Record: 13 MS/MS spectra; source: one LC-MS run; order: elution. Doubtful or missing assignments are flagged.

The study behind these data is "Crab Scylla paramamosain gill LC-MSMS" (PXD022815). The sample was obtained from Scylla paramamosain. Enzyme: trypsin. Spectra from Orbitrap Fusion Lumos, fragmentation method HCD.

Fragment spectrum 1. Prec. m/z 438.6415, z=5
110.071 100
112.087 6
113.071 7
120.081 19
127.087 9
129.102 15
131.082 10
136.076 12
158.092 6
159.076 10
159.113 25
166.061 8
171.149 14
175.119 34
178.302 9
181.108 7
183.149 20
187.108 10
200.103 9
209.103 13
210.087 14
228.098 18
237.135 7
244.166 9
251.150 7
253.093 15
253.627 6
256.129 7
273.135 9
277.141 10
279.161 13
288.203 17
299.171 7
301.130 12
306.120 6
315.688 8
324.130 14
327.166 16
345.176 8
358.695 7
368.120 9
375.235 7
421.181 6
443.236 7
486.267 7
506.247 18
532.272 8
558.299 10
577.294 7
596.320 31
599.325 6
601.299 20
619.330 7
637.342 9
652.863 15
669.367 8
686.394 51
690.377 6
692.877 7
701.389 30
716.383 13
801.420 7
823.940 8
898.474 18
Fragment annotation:
Imm-H	110.071
Imm-R-NH3	112.087
y1-H2O	129.102
a2	131.082
b2	159.076
int. SV-CO	159.113
int. SV	187.108
b3-H2O	228.098
y2	244.166
int. IH	251.150
int. GTP	256.129
b4-H2O	327.166
b4	345.176
int. GQTR	443.236
int. HRPN[Deamidated]	506.247
y10++	596.320
y11++	652.863
y6	686.394
y12-NH3++	692.877
y12++	701.389
int. PIHRPN[Deamidated]	716.383
y7	801.420
y15++	823.940
y8	898.474
Candidate peptides:
1) ASSVVVSGTPIHRPN[Deamidated]GQTRPK	98%
Modified residues: deamidation on N15

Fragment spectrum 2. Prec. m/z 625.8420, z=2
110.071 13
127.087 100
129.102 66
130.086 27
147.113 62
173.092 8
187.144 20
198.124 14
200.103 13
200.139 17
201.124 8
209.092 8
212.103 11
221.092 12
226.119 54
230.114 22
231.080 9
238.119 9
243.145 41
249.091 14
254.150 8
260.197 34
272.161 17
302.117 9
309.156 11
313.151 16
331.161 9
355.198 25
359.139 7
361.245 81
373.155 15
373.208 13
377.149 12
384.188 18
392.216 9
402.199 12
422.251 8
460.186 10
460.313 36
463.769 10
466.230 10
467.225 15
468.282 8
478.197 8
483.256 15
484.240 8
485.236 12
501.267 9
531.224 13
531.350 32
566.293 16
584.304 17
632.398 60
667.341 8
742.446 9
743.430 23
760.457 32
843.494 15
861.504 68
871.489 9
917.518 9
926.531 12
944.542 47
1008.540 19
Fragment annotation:
y1-H2O	129.102
y1-NH3	130.086
y1	147.113
int. TA	173.092
int. VT	201.124
int. TQ-H2O	212.103
b2-NH3	226.119
int. TQ	230.114
int. M[Oxidation]T-H2O	231.080
b2	243.145
int. M[Oxidation]T	249.091
int. TAV-H2O	254.150
y2	260.197
int. TAV	272.161
int. TQT-H2O	313.151
int. TQT	331.161
int. M[Oxidation]TQ-H2O	359.139
y3	361.245
b3-NH3	373.155
int. TAVT	373.208
int. M[Oxidation]TQ	377.149
int. TQTA	402.199
y8-H2O++	422.251
y4	460.313
int. M[Oxidation]TQT	478.197
y5	531.350
y6	632.398
y7-H2O	742.446
y7-NH3	743.430
y7	760.457
y8-H2O	843.494
y8	861.504
y9-CH4SO	944.542
y9	1008.540
Candidate peptides:
1) AK[Carbamyl]M[Oxidation]TQTAVTIK	90%
Modified residues: carbamylation on K2 and oxidation on M3

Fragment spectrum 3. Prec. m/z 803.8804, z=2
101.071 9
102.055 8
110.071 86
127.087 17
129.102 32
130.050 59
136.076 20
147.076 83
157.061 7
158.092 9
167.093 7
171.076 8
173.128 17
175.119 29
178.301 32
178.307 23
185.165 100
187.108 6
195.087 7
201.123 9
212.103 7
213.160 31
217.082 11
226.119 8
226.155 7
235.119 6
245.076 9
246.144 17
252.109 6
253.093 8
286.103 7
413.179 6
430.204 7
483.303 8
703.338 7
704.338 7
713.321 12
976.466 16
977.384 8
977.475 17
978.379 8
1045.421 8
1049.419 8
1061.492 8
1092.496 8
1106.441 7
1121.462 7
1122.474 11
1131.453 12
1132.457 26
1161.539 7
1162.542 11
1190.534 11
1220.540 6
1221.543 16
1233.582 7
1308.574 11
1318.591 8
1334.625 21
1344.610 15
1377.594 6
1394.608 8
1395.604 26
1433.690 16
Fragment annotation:
Imm-Q	101.071
Imm-E	102.055
y1-NH3	130.050
y1	147.076
a2	185.165
b2	213.160
y2	246.144
int. DTGR	430.204
y9	976.466
y9 M+1	977.475
y11	1220.540
y13	1394.608
Candidate peptides:
1) LVSSEDTGRDEATVQ	70%
2) another sequence or form	30%

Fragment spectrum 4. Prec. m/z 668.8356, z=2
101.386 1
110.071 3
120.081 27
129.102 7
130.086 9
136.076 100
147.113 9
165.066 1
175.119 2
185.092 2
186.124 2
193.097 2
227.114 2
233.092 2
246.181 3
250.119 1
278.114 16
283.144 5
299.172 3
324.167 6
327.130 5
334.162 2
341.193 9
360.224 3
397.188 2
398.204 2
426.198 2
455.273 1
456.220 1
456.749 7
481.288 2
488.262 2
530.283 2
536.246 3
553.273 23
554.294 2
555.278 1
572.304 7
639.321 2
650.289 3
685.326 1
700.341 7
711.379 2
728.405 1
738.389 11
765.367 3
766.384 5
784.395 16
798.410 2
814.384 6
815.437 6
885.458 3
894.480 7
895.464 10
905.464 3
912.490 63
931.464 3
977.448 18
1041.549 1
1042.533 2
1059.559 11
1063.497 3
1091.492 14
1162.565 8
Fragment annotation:
Imm-F	120.081
y1-H2O	129.102
y1-NH3	130.086
Imm-Y	136.076
y1	147.113
int. PS	185.092
y2	246.181
a3	250.119
b3	278.114
int. PDN	327.130
int. PSR	341.193
y3	360.224
int. PDNV	426.198
int. SRPD	456.220
y8++	456.749
int. FPSR	488.262
y9++	530.283
int. PSRPD	553.273
y5-H2O	554.294
y5-NH3	555.278
y5	572.304
y6-NH3	711.379
y6	728.405
b7	765.367
y7-NH3	798.410
y7	815.437
y8-H2O	894.480
y8-NH3	895.464
y8	912.490
b9	977.448
y9-H2O	1041.549
y9-NH3	1042.533
y9	1059.559
a10	1063.497
b10	1091.492
Candidate peptides:
1) GGYFPSRPDNVK	99%
Modified residues: none

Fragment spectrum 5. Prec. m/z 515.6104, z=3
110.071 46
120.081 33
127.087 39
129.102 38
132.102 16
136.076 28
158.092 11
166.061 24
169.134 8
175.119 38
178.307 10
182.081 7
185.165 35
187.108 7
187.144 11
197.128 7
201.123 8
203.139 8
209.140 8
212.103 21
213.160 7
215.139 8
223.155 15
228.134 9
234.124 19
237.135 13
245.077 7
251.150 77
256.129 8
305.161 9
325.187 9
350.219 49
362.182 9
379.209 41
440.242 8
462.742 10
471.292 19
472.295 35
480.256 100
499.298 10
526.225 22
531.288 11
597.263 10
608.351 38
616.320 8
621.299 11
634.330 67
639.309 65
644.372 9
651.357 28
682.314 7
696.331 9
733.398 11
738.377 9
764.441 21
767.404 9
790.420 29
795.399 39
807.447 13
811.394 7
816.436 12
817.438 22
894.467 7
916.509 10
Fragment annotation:
Imm-H	110.071
Imm-F	120.081
y1-NH3	158.092
y1	175.119
int. VS	187.108
int. HV-CO	209.140
a2	223.155
int. HV	237.135
b2	251.150
y2-NH3	305.161
b3	350.219
y3-NH3	362.182
y3	379.209
y4	480.256
b6-H2O	621.299
y5-NH3	634.330
b6	639.309
y5	651.357
y6-NH3	733.398
b7	738.377
a8	767.404
y7-NH3	790.420
b8	795.399
y7	807.447
b9	894.467
Candidate peptides:
1) IHVSSDVGVK[Carbamyl]TGFR	90%
Modified residues: carbamylation on K10

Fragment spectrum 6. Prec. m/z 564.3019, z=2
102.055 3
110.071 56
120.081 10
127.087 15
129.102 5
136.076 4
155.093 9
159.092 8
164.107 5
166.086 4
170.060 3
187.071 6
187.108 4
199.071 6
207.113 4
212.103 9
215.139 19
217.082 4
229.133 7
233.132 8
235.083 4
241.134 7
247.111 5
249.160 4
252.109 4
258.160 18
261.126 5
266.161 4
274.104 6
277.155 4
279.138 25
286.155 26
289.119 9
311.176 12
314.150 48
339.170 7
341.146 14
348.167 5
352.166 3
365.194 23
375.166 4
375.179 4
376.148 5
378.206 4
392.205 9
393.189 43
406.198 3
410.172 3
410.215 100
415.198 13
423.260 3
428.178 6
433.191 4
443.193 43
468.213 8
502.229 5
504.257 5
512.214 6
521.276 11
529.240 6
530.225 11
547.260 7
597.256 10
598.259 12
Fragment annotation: nothing assigned
Candidate peptides: no peptide assigned

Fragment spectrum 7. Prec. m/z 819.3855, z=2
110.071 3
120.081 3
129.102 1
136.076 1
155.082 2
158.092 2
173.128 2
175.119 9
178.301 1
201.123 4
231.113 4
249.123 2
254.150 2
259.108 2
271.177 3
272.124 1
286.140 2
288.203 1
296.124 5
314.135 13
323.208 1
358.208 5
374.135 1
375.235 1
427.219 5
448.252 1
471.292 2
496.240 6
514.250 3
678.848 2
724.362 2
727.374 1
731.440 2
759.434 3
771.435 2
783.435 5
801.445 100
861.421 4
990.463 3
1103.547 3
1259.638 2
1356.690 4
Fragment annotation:
Imm-F	120.081
y1-H2O	129.102
a2	249.123
b2-H2O	259.108
b3-H2O	374.135
Candidate peptides:
1) EFDLGNSLDTADNVK	60%
2) another sequence or form	40%

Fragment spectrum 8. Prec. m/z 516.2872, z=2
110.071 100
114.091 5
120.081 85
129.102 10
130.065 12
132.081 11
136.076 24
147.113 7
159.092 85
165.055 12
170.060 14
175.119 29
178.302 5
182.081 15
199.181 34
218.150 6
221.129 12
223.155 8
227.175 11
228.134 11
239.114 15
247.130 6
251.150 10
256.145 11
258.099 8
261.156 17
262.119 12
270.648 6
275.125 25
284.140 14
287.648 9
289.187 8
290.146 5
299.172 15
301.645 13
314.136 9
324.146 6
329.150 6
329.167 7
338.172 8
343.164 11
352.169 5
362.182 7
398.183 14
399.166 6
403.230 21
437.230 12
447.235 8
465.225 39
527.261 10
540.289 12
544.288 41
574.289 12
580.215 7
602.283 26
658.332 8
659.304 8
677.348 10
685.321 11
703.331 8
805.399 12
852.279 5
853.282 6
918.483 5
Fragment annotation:
Imm-F	120.081
y1-H2O	129.102
y1	147.113
Imm-W	159.092
a2	199.181
b2	227.175
y2	261.156
int. NPW	398.183
y3	447.235
y4-NH3	527.261
y4	544.288
y5	658.332
y6	805.399
y7	918.483
Candidate peptides:
1) ILFNPWNK	98%
Modified residues: none

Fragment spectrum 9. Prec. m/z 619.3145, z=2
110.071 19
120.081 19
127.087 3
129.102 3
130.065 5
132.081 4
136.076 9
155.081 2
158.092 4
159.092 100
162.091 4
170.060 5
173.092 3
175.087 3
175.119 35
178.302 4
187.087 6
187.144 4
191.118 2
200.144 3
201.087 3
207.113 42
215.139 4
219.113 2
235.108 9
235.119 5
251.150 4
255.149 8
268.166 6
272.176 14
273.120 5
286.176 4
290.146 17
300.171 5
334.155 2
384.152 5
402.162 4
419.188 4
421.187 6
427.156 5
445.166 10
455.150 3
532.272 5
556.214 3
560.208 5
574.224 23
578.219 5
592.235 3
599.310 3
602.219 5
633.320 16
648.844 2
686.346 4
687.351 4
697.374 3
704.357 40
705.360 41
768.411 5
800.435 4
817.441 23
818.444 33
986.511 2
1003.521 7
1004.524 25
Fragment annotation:
Imm-F	120.081
int. AT-H2O	155.081
y1-NH3	158.092
Imm-W	159.092
int. AT	173.092
y1	175.119
int. TI-CO	187.144
a2	207.113
int. TI	215.139
b2	235.108
int. LAT-H2O	268.166
int. WL-CO	272.176
y2-NH3	273.120
int. LAT	286.176
y2	290.146
int. WL	300.171
int. FW	334.155
y3-NH3	402.162
y3	419.188
b3	421.187
y4	532.272
y5	633.320
y6-H2O	686.346
y6	704.357
y7	817.441
y8	1003.521
Candidate peptides:
1) SFWLATIEDR	99%
Modified residues: none

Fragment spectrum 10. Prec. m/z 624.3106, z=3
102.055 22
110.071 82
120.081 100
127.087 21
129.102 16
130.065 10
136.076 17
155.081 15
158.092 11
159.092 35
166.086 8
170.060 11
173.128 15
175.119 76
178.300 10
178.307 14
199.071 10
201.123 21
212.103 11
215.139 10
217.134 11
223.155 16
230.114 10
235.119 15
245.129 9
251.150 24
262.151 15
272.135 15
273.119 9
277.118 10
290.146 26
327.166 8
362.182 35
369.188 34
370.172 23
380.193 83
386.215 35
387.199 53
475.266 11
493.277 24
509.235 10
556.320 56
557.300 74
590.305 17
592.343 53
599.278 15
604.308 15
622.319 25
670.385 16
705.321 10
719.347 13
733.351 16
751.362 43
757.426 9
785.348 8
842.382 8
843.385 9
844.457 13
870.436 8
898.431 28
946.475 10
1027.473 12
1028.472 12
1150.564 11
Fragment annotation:
a1	102.055
Imm-H	110.071
Imm-F	120.081
y1-NH3	158.092
int. SL-CO	173.128
y1	175.119
int. SL	201.123
a2	215.139
int. LH-CO	223.155
int. LH	251.150
y2-H2O	272.135
y2-NH3	273.119
int. EF	277.118
y2	290.146
b3-H2O	362.182
y3-H2O	369.188
y3-NH3	370.172
b3	380.193
y3	387.199
b4-H2O	475.266
b4	493.277
int. HIEE	509.235
y5	557.300
b5-H2O	604.308
b5	622.319
y6	670.385
b6-H2O	733.351
b6	751.362
y7	757.426
y8	844.457
a7	870.436
b7	898.431
b8	1027.473
b8 M+1	1028.472
Candidate peptides:
1) ELHIEEFESSLGLPN[Deamidated]R	99%
Modified residues: deamidation on N15

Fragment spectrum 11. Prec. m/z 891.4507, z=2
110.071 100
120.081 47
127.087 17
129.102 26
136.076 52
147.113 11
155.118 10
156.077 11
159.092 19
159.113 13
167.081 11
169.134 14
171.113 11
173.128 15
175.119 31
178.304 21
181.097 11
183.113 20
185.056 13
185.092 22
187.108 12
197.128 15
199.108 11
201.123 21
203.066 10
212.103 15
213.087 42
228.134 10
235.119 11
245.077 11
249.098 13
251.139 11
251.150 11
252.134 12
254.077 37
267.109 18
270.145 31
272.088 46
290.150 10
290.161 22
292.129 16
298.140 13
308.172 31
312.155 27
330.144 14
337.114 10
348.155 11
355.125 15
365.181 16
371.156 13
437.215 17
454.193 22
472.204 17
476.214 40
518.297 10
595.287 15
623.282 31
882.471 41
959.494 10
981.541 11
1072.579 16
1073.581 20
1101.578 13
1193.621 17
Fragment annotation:
Imm-F	120.081
y1-H2O	129.102
Imm-Y	136.076
y1	147.113
b2-H2O	185.056
b2	203.066
b3-H2O	272.088
int. VPD	312.155
int. PSY-H2O	330.144
int. PSY	348.155
b4-H2O	371.156
b5-H2O	472.204
int. PSYQ	476.214
y4-NH3	518.297
int. PSYQF	623.282
y7	882.471
y8	981.541
y10	1193.621
Candidate peptides:
1) DSSVTVPDVPSYQFIK	90%
Modified residues: none

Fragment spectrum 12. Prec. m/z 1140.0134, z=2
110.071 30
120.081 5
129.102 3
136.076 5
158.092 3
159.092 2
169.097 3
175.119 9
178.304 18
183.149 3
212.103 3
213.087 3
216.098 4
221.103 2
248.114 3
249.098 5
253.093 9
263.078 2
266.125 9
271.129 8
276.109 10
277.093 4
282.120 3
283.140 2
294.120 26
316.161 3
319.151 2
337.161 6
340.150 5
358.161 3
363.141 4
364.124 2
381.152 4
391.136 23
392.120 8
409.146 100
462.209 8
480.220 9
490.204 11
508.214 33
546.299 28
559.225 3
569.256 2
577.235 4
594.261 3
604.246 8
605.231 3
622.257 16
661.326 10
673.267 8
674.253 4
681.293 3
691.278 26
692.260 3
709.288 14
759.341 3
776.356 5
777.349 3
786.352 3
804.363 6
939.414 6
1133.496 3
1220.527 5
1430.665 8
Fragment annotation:
Imm-H	110.071
Imm-F	120.081
Imm-Y	136.076
y1-NH3	158.092
y1	175.119
b2	271.129
int. SGH	282.120
y3-NH3	316.161
b3-H2O	340.150
b3	358.161
y6	546.299
b5-H2O	569.256
y7	661.326
y8	776.356
y9	939.414
y11	1133.496
y12	1220.527
y14	1430.665
Candidate peptides:
1) [Formyl]-ELSQTFDPLSGHYDDGGVSAR	90%
Modified residues: formylation on the N-terminus

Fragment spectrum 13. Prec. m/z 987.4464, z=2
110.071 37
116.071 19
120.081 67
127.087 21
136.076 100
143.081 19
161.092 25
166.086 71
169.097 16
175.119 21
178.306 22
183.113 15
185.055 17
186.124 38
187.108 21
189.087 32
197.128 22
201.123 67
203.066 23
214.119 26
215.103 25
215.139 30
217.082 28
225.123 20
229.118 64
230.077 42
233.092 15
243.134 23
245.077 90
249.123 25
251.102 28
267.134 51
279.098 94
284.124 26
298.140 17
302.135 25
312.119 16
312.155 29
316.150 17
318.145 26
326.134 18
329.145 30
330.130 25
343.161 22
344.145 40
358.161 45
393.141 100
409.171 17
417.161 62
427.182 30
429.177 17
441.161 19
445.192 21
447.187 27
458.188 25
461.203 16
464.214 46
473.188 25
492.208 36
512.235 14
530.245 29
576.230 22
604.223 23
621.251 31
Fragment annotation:
Imm-F	120.081
Imm-Y	136.076
y1	166.086
y2-H2O	249.123
a2	251.102
y2	267.134
b2	279.098
int. SDV-H2O	284.124
int. ISD-H2O	298.140
int. SDV	302.135
int. ISD	316.150
int. DNV	329.145
int. DVD	330.130
int. NVE	343.161
int. DID	344.145
int. IDE	358.161
b3	393.141
int. SDVD	417.161
int. EISD	445.192
int. DNVE	458.188
a4	464.214
int. DIDE	473.188
b4	492.208
b5-NH3	604.223
b5	621.251
Candidate peptides:
1) YDNVEISDVDIDELSTF	85%
2) another sequence or form	15%
Modified residues: none